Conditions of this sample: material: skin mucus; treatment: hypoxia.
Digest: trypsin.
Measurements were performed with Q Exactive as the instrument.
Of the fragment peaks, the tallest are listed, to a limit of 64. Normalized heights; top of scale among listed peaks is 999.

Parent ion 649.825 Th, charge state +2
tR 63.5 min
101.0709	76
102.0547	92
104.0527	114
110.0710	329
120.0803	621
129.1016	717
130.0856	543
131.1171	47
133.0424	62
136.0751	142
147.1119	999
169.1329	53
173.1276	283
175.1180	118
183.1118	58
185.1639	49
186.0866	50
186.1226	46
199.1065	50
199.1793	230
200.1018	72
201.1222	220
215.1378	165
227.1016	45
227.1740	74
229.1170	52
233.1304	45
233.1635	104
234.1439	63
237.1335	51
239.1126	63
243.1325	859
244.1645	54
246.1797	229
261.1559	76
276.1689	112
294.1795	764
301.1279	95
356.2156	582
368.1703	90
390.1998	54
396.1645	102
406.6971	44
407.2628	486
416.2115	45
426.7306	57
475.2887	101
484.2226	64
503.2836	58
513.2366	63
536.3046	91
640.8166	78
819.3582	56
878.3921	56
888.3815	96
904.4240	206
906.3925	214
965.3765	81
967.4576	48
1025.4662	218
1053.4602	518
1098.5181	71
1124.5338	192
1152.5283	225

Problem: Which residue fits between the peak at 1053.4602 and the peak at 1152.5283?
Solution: Spacing 99.0681 -> valine (V), residue mass 99.0684.

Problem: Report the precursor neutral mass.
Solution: 1297.635 Da, i.e. (m/z − 1.00728) × 2.

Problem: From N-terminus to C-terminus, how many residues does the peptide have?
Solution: 11 residues.

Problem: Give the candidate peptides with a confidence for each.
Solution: {"SLMDRESSFVK": "99%"}

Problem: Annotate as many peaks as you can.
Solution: {"147.1119": "y1+", "129.1016": "y1-H2O+", "120.0803": "imm. F", "130.0856": "y1-NH3+", "1053.4602": "b9+", "173.1276": "a2+", "246.1797": "y2+", "1152.5283": "b10+", "201.1222": "b2+", "1025.4662": "a9+", "906.3925": "b8+", "1124.5338": "a10+", "104.0527": "imm. M", "888.3815": "b8-H2O+", "102.0547": "imm. E", "640.8166": "parent-H2O++", "1098.5181": "y9+", "183.1118": "b2-H2O+", "426.7306": "y7++", "878.3921": "a8+", "819.3582": "b7+"}

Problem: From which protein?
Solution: Cadherin-1 (CDH1, A0A0E3DBY0), residues 570 to 580.

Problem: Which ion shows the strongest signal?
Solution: The ion observed at m/z 147.1119 is y1+. It represents the last residue (K), charge 1+.